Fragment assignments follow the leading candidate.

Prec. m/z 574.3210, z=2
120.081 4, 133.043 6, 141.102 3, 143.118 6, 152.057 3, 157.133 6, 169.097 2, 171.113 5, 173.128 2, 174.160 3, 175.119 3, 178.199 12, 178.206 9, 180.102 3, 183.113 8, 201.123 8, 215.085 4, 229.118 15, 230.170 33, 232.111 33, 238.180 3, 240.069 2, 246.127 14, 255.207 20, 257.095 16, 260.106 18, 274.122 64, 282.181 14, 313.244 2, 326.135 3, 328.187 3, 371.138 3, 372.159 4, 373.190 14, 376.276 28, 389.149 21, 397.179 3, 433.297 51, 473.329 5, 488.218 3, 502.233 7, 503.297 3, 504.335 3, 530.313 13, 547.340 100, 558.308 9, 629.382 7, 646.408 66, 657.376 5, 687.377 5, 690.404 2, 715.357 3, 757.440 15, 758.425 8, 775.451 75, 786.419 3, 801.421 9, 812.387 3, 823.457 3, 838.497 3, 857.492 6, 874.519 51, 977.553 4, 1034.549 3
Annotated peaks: 376.28 y1 +K[TMT6plex], 433.30 y2 +G, 547.34 y3 +N, 646.41 y4 +V, 775.45 y5 +E, 874.52 y6 +V, 1034.55 y7 +C[Carbamidomethyl], 274.12 b2 +IC[Carbamidomethyl], 373.19 b3 +V, 502.23 b4 +E, 530.31 y3-NH3, 629.38 y4-NH3, 757.44 y5-H2O, 758.43 y5-NH3, 857.49 y6-NH3, 246.13 a2, 201.12 int(VE-CO), 229.12 int(VE), 232.11 int(C[Carbamidomethyl]V-CO), 260.11 int(C[Carbamidomethyl]V), 328.19 int(VEV), 371.14 int(C[Carbamidomethyl]VE-H2O), 389.15 int(C[Carbamidomethyl]VE), 488.22 int(C[Carbamidomethyl]VEV), 133.04 imm(C(cam)), 230.17 intact tag
Candidate peptides:
* IC[Carbamidomethyl]VEVNGK[TMT6plex] 0.99
Modifications: carbamidomethylation on C2 and a TMT 6/10/11-plex tag on K8 | Error: +0.4 ppm | Share of listed intensity explained: 77% | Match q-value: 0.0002 | Protein match: Complement component C7 (C7, D3YXF5) | Position in protein: 805-812 | Organism: Mus musculus | Measured neutral mass: 1146.627 Da | Stretches of unproven order: none

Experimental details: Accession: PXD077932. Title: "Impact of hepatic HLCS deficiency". Sample organism: Mus musculus. The sample: run type: fraction series; material: liver; genotype: Hlcs floxed; time: 24 h fasted; tmt mix: eGFP-injected control and iCre-injected Hlcs liver knockout; fraction: 19. enzyme=trypsin. The spectra come from Orbitrap Fusion Lumos, and fragmentation was by HCD.